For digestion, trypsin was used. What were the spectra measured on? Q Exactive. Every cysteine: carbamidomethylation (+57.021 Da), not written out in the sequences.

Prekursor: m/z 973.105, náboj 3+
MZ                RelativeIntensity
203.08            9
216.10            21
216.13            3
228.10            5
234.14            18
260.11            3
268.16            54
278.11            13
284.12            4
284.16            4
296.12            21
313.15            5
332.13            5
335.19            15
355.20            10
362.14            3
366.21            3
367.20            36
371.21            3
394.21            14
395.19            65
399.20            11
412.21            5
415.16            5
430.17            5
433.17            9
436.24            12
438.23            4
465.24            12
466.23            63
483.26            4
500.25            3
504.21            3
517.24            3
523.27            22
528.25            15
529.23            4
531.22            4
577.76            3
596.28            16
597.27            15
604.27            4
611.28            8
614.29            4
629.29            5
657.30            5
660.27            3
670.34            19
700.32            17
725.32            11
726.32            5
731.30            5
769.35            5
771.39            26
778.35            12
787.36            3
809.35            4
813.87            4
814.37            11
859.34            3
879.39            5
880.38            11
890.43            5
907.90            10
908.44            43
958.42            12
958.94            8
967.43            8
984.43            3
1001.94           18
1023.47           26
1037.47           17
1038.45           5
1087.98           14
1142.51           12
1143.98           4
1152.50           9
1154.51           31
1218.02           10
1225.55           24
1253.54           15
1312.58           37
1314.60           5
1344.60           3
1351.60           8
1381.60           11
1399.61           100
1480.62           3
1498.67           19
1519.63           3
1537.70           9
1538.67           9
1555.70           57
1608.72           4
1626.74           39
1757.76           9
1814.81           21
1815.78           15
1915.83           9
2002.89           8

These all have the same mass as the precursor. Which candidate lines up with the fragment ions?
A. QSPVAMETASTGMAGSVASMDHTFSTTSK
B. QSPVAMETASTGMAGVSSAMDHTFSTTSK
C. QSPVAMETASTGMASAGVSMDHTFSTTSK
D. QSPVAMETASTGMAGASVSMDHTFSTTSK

B, QSPVAMETASTGMAGVSSAMDHTFSTTSK. Totals of matched b and y ions: 35 for A, 38 for B, 33 for C and 34 for D.

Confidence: high
Marked peaks:
1399.61  y13
395.19  b4-17
466.23  b5-17
1555.70  y15
268.16  internal PVA
908.44  y8
1626.74  y16
1312.58  y12
1154.51  y10
771.39  y7
1023.47  y9
1225.55  y11
523.27  y5
1814.81  y18
296.12  b3-17
216.10  b2
670.34  y6
1498.67  y14
234.14  y2
1001.94  y20^2
700.32  y13^2
1037.47  y21^2
596.28  b6-18
1253.54  y25^2
597.27  b6-17
528.25  internal PVAME
335.19  y3
1087.98  y22^2
394.21  b4-18
958.42  y19^2
778.35  y15^2
465.24  b5-18
1142.51  b12-18
436.24  y4
1381.60  y13-18
725.32  b7-18
399.20  internal PVAM
355.20  internal SPVA
1218.02  y24^2
907.90  y18^2
1152.50  y23^2
1538.67  y15-17
1915.83  y19
433.17  internal AMET
203.08  internal AM
1537.70  y15-18
1757.76  y17
2002.89  y20
967.43  precursor-17^3
1351.60  y27^2
726.32  b7-17
313.15  b3
412.21  b4
629.29  internal PVAMET
769.35  y15-18^2
879.39  y17^2
332.13  internal AME
890.43  y8-18
1143.98  y23-17^2
604.27  y11-18^2
813.87  y16^2
1608.72  y16-18
483.26  b5
614.29  b6
284.16  internal SPV
1344.60  b14-18
577.76  y10^2
362.14  internal MET
984.43  b10-18
216.13  y2-18
260.11  internal GMA